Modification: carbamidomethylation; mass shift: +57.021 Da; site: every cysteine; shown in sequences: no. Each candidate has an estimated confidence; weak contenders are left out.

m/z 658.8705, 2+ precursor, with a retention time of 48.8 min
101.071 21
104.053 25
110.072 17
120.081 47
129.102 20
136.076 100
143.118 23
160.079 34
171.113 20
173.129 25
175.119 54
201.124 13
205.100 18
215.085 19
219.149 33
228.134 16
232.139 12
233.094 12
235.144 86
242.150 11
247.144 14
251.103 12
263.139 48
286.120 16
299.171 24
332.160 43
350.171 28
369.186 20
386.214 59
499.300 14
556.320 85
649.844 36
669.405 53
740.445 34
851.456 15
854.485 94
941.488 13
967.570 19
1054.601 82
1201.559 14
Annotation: 136.076 [Y immonium], 854.485 [y(8)], 235.144 [a(2)], 556.320 [y(5)], 1054.601 [y(10)], 386.214 [y(3)], 175.119 [y(1)], 669.405 [y(6)], 263.139 [b(2)], 332.160 [b(3)-H2O], 740.445 [y(7)], 350.171 [b(3)], 173.129 [int SI-CO], 299.171 [int INA], 143.118 [int LG-CO], 369.186 [y(3)-NH3], 171.113 [int LG], 967.570 [y(9)], 228.134 [int IN], 499.300 [y(4)], 201.124 [int SI], 233.094 [int YS-H2O], 251.103 [int YS], 242.150 [int ALG]
Best match: VYSINALGLPNR, secure, 99%
Modifications: none
Theoretical neutral mass: 1315.7248 Da
Mass error: +1.2 ppm
Cleavages seen: 9 of 11
Protein: Dihydroorotate dehydrogenase A (Dihydroorotate oxidase A) (DHOdehase A) (DHODase A) (DHOD A) (FRAAL1902, Q0RPH9)
Residues: 60-71

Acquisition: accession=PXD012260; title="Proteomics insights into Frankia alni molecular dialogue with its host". The sample under study is from Frankia alni ACN14a. Proteins briefly run into SDS-PAGE, excised as a single band, trypsin-digested; peptides analysed by nanoLC-MS/MS on a Q Exactive HF. Experimental condition: strain: ACN14a. Proteolysis: trypsin.